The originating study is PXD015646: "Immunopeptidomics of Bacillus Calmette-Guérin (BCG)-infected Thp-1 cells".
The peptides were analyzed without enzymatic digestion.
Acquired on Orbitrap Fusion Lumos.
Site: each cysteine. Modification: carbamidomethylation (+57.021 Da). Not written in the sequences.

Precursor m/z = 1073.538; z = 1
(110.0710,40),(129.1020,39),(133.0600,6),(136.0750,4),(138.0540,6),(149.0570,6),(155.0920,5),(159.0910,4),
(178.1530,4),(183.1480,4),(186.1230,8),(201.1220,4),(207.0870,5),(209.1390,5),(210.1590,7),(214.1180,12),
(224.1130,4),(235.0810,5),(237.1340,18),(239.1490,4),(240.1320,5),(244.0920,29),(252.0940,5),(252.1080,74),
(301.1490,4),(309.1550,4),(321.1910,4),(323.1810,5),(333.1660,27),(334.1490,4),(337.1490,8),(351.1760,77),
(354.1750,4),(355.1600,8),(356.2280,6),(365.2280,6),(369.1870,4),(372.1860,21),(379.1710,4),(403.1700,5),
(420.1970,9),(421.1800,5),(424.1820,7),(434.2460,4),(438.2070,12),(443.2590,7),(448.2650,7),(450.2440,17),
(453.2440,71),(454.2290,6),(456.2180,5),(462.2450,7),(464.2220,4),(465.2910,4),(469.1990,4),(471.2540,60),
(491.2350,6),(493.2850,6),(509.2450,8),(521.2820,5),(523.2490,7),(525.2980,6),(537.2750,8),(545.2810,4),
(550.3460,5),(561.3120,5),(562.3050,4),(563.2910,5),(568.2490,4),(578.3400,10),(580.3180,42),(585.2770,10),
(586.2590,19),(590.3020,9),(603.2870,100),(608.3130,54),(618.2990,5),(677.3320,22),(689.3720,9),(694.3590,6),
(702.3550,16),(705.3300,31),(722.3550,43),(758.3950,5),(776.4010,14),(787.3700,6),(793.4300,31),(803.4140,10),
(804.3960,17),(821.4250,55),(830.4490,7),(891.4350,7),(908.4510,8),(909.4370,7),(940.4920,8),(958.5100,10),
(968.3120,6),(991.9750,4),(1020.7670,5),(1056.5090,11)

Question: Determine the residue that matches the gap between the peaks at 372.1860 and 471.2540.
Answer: Observed 99.0680, residue mass 99.0684, matched to valine (V).

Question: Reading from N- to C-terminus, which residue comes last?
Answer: Phenylalanine, symbol F.

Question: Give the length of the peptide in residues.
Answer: Residue count: 9.

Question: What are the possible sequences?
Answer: DQKVHNVSF (prob. 0.99)

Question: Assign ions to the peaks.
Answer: 603.2870 = y5; 351.1760 = internal-VHN; 252.1080 = internal-HN; 453.2440 = b4-H2O; 471.2540 = b4; 821.4250 = b7; 608.3130 = b5; 722.3550 = b6; 580.3180 = a5; 110.0710 = imm. H; 705.3300 = b6-NH3; 793.4300 = a7; 244.0920 = b2; 372.1860 = b3; 586.2590 = y5-NH3; 237.1340 = internal-VH; 804.3960 = b7-NH3; 450.2440 = internal-VHNV; 702.3550 = y6; 438.2070 = internal-HNVS; 214.1180 = internal-NV; 1056.5090 = prec-NH3; 585.2770 = y5-H2O; 958.5100 = y8; 803.4140 = b7-H2O; 590.3020 = b5-H2O; 908.4510 = b8; 940.4920 = y8-H2O; 186.1230 = internal-NV-CO; 443.2590 = a4; 891.4350 = b8-NH3; 830.4490 = y7; 454.2290 = b4-NH3; 493.2850 = internal-QKVH; 356.2280 = internal-QKV; 694.3590 = a6; 365.2280 = internal-KVH; 209.1390 = internal-VH-CO; 301.1490 = internal-NVS; 224.1130 = internal-HN-CO

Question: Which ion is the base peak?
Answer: Assignment for m/z 603.2870: y5, i.e. the last 5 residues (HNVSF), charge 1+.

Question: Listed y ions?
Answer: y5, y6, y7 and y8.

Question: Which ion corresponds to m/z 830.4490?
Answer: The peak at m/z 830.4490 is y7: the last 7 residues (KVHNVSF), charge 1+.

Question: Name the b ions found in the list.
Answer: b2, b3, b4, b5, b6, b7 and b8.